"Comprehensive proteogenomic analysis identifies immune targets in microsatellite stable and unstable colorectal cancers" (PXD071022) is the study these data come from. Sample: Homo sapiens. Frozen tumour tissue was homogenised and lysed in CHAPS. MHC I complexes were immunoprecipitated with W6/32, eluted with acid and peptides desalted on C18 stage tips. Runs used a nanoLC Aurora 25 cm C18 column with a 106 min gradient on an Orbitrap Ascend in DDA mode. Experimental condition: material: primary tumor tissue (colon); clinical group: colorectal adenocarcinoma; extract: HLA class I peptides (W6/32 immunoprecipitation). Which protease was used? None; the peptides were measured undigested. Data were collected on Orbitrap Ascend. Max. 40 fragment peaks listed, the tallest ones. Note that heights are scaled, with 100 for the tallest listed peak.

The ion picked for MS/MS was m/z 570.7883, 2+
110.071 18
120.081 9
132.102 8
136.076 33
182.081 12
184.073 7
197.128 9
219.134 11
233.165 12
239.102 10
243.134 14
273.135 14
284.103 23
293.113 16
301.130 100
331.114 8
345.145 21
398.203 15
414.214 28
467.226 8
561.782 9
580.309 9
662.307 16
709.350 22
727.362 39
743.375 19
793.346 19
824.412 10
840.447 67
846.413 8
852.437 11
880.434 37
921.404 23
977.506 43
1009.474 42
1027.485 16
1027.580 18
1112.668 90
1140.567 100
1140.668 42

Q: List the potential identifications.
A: YHISLEHEI (confidence 99%)

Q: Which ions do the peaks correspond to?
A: 132.102 [y1]; 398.203 [y3]; 727.362 [y6]; 840.447 [y7]; 977.506 [y8]; 301.130 [b2]; 414.214 [b3]; 743.375 [b6]; 880.434 [b7]; 1009.474 [b8]; 243.134 [y2-H2O]; 709.350 [y6-H2O]; 273.135 [a2]; 852.437 [a7]; 561.782 [p-H2O^2]; 1140.567 [p]; 467.226 [internal SLEH]; 110.071 [imm H]; 136.076 [imm Y]

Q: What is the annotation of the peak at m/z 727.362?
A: What appears at m/z 727.362 is y6, namely the last 6 residues (SLEHEI), charge 1+.